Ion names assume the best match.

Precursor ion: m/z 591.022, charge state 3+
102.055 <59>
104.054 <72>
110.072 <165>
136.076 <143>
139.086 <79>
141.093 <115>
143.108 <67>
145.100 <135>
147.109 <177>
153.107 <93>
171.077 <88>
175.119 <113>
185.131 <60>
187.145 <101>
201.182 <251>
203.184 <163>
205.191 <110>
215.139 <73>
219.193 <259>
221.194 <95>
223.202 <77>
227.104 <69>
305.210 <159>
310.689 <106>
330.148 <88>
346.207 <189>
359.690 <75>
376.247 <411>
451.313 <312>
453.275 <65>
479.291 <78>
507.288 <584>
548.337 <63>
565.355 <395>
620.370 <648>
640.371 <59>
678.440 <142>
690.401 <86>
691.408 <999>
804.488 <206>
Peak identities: 451.313 (y1); 565.355 (y2); 678.440 (y3); 376.247 (b1); 507.288 (b2); 620.370 (b3); 691.408 (b4); 804.488 (b5); 548.337 (y2-17); 479.291 (a2); 215.139 (int. LT); 104.054 (immonium M); 305.210 (cleaved tag)
Top hit: [+304.2054]-AMLALTSTLNK[+304.2054], 0.99
Modified residues: an iTRAQ 8-plex tag on the N-terminus and an iTRAQ 8-plex tag on K11
Calculated mass: 1770.0535 Da
Share of listed intensity explained: 57%
Bonds covered: 8 of 10
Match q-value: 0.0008
From protein: Endoplasmic reticulum lectin (OS9, A0A8C2XWQ2)
Protein positions: 490-500
Organism: Capra hircus
Residues the ladder does not order: T6-T8

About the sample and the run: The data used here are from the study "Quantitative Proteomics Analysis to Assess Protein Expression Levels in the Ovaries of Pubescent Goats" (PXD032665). Taxonomy: Capra hircus. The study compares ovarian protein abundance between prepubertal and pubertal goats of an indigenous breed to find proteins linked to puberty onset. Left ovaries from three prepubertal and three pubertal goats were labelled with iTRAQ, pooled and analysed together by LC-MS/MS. Experimental condition: strain: Anhui white goat; material: ovary; itraq mix: prepubertal and pubertal ovaries. Proteins were subjected to digestion with trypsin. Which instrument? Q Exactive HF.